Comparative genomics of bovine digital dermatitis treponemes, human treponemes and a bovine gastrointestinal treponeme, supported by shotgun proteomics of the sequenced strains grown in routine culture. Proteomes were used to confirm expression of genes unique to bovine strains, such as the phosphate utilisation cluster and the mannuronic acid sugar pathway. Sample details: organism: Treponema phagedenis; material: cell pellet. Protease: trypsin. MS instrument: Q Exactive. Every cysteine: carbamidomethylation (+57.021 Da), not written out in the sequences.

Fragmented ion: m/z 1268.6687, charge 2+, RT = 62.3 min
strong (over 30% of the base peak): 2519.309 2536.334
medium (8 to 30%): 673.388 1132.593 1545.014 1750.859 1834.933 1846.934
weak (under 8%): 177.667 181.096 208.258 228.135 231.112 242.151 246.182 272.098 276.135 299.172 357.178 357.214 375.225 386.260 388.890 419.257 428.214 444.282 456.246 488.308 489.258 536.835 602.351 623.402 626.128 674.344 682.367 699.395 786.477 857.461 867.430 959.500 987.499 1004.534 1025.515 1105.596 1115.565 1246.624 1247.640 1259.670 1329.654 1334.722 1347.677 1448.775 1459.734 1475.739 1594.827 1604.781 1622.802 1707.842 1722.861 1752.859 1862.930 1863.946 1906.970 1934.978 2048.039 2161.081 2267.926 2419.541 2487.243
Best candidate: QFGRPISAFQNTQFQLANLEVK
Match probability: 0.99
Other candidates: -
Share of listed intensity explained: 61%; Backbone bonds with an ion: 16 of 21; Protein: Cyclohex-1-ene-1-carbonyl-CoA dehydrogenase (bcd, A0A0B7GY05); Residues the ladder does not order: Q1-F2, G3-R4, P5-I6, S7-A8, V21-K22
Matched peaks: 246.182 y2; 276.135 b2; 299.172 int LAN; 357.178 int NLE; 357.214 y3-H2O; 375.225 y3; 428.214 int ANLE; 456.246 int NLEV; 488.308 y4; 489.258 b4; 602.351 y5; 673.388 y6; 674.344 b12^2+; 682.367 b6-NH3; 699.395 b6; 786.477 y7; 857.461 b8; 867.430 b15-NH3^2+; 987.499 b9-NH3; 1004.534 b9; 1115.565 b10-NH3; 1132.593 b10; 1246.624 b11; 1259.670 parent-H2O^2+; 1329.654 b12-H2O; 1347.677 b12; 1475.739 b13; 1604.781 b14-H2O; 1622.802 b14; 1722.861 a15; 1750.859 b15; 1846.934 b16-NH3; 1863.946 b16; 1934.978 b17; 2536.334 parent